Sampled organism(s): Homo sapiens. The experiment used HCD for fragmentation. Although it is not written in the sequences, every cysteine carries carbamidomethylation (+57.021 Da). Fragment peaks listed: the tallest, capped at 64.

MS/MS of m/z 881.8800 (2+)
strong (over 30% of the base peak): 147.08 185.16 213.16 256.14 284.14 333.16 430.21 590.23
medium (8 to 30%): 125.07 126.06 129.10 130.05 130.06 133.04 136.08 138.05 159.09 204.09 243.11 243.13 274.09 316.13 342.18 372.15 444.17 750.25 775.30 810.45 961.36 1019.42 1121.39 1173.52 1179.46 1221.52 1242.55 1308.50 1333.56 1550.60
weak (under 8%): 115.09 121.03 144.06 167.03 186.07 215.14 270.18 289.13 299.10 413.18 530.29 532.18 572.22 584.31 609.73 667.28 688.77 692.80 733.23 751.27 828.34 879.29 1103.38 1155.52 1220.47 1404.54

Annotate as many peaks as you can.
a2	185.16
int(PW)	284.14
y3	430.21
int(PW-CO)	256.14
y1	147.08
y4	590.23
b2	213.16
y2	333.16
b12	1333.56
y1-NH3	130.05
y13	1550.60
immonium C(cam)	133.04
int(CPW)	444.17
y2-NH3	316.13
int(GGQ)	243.11
b11	1173.52
y10	1308.50
y9	1179.46
immonium W	159.09
y8	1019.42
int(VGGQ)	342.18
int(GGQE)	372.15
b3	270.18
b11-H2O	1155.52
int(CK)	289.13
b6	584.31
b12^2	667.28
y3-NH3	413.18

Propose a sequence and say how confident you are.
IVGGQECKDGECPWQ, confident

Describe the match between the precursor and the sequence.
The error is +0.2 ppm, given a calculated m/z of 881.8798.

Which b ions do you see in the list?
b2, b3, b6, b11 and b12.

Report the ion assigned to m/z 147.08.
The ion y1 gives the peak at m/z 147.08; it corresponds to the last residue (Q), charge 1+.